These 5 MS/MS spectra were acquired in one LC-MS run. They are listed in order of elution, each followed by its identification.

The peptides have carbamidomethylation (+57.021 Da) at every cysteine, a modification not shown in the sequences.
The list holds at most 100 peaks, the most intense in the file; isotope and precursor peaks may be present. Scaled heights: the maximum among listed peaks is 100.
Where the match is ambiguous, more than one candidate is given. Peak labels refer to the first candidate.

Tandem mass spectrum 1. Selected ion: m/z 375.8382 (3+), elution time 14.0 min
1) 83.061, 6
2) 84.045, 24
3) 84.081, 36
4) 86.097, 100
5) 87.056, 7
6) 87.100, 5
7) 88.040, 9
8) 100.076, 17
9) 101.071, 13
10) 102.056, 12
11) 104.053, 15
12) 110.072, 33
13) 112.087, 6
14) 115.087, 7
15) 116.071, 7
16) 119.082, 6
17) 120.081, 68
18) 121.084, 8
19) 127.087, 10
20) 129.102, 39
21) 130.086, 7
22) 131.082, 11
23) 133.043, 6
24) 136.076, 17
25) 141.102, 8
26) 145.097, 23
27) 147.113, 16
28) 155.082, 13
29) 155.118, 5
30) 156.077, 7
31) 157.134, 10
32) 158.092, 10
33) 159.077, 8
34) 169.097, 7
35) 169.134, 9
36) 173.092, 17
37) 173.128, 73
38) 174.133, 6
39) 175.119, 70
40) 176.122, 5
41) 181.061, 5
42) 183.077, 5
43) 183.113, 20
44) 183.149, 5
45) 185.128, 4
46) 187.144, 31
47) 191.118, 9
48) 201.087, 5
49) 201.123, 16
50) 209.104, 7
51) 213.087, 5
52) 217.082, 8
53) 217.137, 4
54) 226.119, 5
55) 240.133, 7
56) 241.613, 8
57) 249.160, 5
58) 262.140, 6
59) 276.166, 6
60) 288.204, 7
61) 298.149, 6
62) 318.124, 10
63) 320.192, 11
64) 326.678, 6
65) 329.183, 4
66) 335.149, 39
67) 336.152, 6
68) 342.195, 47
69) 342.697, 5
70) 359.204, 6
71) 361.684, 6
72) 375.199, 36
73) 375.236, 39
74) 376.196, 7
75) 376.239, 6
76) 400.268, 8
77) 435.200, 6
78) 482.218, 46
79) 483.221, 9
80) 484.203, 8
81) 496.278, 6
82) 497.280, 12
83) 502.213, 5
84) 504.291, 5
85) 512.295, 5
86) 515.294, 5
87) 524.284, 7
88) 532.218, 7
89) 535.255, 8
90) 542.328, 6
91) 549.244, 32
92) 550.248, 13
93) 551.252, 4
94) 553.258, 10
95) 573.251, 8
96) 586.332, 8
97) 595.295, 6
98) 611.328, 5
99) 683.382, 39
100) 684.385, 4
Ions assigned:
- y1+, 175.119
- y2+, 335.149
- y3+, 482.218
- y3++, 241.613
- y4+, 553.258
- b4+, 502.213
- b5+, 573.251
- y1-NH3+, 158.092
- y2-NH3+, 318.124
- b4-H2O+, 484.203
- a1+, 88.040
- a2+, 217.082
- internal KEA, 329.183
- immonium E-H2O, 84.045
- immonium K-NH3, 84.081
- immonium E, 102.056
- immonium R-NH3, 112.087
- immonium F, 120.081
- immonium C(cam), 133.043
- immonium F isotope, 121.084
- y1+ isotope, 176.122
- y2+ isotope, 336.152
- y3+ isotope, 483.221
Assignment: DEKEAAFCR, 99%
Calculated monoisotopic mass: 1124.4921 Da
Taxon: Myxococcus xanthus
Observed mass: 1124.493 Da
Probably mixed in: ATASLPADKPR (3+, m/z 376.21): b2+ 173.092, y3+ 400.268, y4+ 515.294, y5+ 586.332, y6+ 683.382

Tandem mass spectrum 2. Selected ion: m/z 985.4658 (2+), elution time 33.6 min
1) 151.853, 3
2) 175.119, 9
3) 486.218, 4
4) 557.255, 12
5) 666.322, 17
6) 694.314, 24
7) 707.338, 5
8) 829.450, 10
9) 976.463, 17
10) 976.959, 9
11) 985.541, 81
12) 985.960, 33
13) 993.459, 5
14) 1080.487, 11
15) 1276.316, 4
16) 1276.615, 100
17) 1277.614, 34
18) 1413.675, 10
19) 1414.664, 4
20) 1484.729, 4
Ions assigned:
- y1+, 175.119
- y10+, 993.459
- y11+, 1080.487
- y13+, 1276.615
- y14+, 1413.675
- y14++, 707.338
- b4+, 486.218
- b5+, 557.255
- b6+, 694.314
- a6+, 666.322
- prec-H2O++, 976.463
- prec-H2O++ isotope, 976.959
- y13+ isotope, 1277.614
Assignment: EVEQAHPVSGMVGNSAAMR, 90%
Calculated monoisotopic mass: 1968.9146 Da
Taxon: Myxococcus xanthus
Observed mass: 1968.917 Da

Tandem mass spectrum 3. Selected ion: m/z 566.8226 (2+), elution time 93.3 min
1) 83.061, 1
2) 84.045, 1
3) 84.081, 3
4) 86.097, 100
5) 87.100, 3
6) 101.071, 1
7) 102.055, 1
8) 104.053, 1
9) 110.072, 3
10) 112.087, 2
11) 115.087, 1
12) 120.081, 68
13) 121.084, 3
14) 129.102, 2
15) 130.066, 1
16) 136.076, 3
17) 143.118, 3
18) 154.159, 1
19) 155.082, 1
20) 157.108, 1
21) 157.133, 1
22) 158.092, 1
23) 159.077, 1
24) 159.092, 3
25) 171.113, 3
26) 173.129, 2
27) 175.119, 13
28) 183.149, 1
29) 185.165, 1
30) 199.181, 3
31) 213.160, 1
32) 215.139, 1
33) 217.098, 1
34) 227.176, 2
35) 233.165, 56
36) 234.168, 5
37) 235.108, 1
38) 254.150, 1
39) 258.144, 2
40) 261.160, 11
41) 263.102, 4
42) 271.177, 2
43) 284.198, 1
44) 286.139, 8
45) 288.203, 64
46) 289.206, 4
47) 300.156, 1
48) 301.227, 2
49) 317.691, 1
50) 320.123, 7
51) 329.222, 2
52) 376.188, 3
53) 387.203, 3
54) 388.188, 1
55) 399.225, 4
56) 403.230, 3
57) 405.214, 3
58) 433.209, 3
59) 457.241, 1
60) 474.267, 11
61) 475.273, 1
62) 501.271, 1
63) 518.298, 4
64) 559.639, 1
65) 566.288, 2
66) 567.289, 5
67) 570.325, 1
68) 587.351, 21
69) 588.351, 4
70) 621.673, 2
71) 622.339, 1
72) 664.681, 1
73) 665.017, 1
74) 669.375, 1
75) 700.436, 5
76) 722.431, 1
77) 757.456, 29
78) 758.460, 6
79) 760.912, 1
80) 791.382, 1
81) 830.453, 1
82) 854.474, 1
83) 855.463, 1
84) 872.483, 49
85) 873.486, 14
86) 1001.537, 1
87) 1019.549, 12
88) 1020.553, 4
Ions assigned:
- y1+, 175.119
- y2+, 288.203
- y3+, 403.230
- y4+, 474.267
- y5+, 587.351
- y6+, 700.436
- y7+, 757.456
- y8+, 872.483
- y9+, 1019.549
- b2+, 261.160
- b3+, 376.188
- b4+, 433.209
- y1-H2O+, 157.108
- y1-NH3+, 158.092
- y2-NH3+, 271.177
- y4-NH3+, 457.241
- y5-NH3+, 570.325
- y8-H2O+, 854.474
- y8-NH3+, 855.463
- y9-H2O+, 1001.537
- y9-H2O++, 501.271
- a2+, 233.165
- a4+, 405.214
- internal GL-CO, 143.118
- internal GL, 171.113
- internal LL-CO, 199.181
- internal LL, 227.176
- internal FD-CO, 235.108
- internal FD, 263.102
- internal GLL, 284.198
- internal DGL, 286.139
- internal LAD, 300.156
- internal FDG, 320.123
- internal DGLL, 399.225
- immonium L/I, 86.097
- immonium R-NH3, 112.087
- immonium F, 120.081
- immonium L/I isotope, 87.100
- immonium F isotope, 121.084
- a2+ isotope, 234.168
- y2+ isotope, 289.206
- y4+ isotope, 475.273
- y5+ isotope, 588.351
- y7+ isotope, 758.460
- y8+ isotope, 873.486
- y9+ isotope, 1020.553
Assignment: LFDGLLADLR, 99%
Calculated monoisotopic mass: 1131.6288 Da
Taxon: Myxococcus xanthus
Observed mass: 1131.631 Da

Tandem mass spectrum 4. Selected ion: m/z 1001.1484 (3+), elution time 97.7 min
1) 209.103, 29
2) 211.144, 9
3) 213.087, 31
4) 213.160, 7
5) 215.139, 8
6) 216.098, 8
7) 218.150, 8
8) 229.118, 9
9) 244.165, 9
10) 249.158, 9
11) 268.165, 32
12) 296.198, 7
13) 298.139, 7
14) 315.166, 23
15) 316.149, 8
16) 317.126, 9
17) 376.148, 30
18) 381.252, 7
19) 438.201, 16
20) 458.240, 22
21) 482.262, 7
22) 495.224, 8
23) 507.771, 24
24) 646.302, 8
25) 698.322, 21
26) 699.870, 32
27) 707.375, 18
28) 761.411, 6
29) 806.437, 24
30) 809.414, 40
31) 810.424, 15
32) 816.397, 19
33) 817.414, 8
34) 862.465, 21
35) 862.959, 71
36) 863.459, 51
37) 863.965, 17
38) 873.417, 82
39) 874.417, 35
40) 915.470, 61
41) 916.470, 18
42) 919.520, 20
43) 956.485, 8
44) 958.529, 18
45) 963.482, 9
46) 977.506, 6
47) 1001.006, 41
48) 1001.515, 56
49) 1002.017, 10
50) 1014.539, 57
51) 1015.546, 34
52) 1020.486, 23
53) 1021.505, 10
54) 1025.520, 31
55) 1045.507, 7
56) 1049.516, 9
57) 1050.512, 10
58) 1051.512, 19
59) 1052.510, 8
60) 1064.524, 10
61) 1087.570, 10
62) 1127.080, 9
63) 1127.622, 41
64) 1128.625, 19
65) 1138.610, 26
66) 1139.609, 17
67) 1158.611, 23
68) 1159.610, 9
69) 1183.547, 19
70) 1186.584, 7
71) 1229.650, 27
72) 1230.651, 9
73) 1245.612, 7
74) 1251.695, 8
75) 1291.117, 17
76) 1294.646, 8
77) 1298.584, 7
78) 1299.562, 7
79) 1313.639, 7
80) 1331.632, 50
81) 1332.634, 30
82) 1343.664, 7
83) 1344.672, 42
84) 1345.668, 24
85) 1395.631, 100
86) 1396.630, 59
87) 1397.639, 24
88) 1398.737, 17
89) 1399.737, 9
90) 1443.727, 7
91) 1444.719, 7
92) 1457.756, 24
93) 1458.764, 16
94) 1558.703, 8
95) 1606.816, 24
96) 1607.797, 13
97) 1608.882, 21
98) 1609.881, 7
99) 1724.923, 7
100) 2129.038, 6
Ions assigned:
- y2+, 218.150
- y4+, 482.262
- y7+, 873.417
- y8+, 1020.486
- y9+, 1183.547
- y10+, 1298.584
- y11+, 1395.631
- y11++, 698.322
- y12+, 1558.703
- b2+, 209.103
- b7+, 646.302
- b9+, 816.397
- b10+, 915.470
- b10++, 458.240
- b11+, 1014.539
- b11++, 507.771
- b12+, 1127.622
- b16+, 1606.816
- b20+, 2129.038
- y8-CH4SO+, 956.485
- y11-CH4SO+, 1331.632
- y23-H2O++, 1291.117
- internal YPD, 376.148
- internal PPGAD, 438.201
- internal PPGADG, 495.224
- y7+ isotope, 874.417
- b10+ isotope, 916.470
- b11+ isotope, 1015.546
- b12+ isotope, 1128.625
- y11-CH4SO+ isotope, 1332.634
- y11+ isotope, 1396.630
- y11+ 2nd isotope, 1397.639
Assignment: AHPPGADGLVVITTNYPDYFPFM[Oxidation]TYAK, 99%
Calculated monoisotopic mass: 3000.4368 Da
Taxon: Myxococcus xanthus
Observed mass: 3000.423 Da

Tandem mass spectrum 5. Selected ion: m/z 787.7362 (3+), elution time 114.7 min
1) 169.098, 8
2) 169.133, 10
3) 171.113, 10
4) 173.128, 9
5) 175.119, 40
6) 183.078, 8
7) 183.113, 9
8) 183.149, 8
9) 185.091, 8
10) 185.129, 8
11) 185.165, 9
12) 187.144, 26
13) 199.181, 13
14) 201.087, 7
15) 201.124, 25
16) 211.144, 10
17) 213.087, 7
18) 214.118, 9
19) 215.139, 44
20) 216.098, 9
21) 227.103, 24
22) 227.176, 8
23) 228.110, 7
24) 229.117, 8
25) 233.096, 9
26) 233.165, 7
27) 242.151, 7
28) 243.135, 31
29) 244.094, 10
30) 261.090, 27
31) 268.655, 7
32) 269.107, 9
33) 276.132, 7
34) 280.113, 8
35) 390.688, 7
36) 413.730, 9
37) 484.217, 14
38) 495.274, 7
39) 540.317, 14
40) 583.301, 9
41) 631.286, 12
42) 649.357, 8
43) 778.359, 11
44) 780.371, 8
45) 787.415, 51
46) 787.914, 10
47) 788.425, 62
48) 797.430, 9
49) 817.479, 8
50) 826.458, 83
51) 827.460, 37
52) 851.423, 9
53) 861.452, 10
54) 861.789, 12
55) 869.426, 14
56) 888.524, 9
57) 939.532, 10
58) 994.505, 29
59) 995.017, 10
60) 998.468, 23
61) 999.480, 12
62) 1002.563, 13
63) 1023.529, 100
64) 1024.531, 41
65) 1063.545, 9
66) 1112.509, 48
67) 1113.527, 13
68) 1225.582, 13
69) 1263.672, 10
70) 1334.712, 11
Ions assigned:
- y4+, 540.317
- y6+, 797.430
- y8+, 1023.529
- b2+, 269.107
- b4+, 495.274
- b8+, 869.426
- b9+, 998.468
- b10+, 1112.509
- b11+, 1225.582
- b7-H2O+, 780.371
- b7-H2O++, 390.688
- b8-H2O+, 851.423
- internal PEWA, 484.217
- internal PEWAF, 631.286
- internal PEWAFF, 778.359
- b9+ isotope, 999.480
- y8+ isotope, 1024.531
Assignment: HMLLSESAENLLPEWAFFVK, 90%
Calculated monoisotopic mass: 2360.1875 Da
Taxon: Myxococcus xanthus
Observed mass: 2360.187 Da

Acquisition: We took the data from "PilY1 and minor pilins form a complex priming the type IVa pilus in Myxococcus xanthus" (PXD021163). The sample originates from Myxococcus xanthus DK 1622. Sample details: strain: DK1622 derivative. Protein digestion was performed with trypsin. Instrument of acquisition: Q Exactive.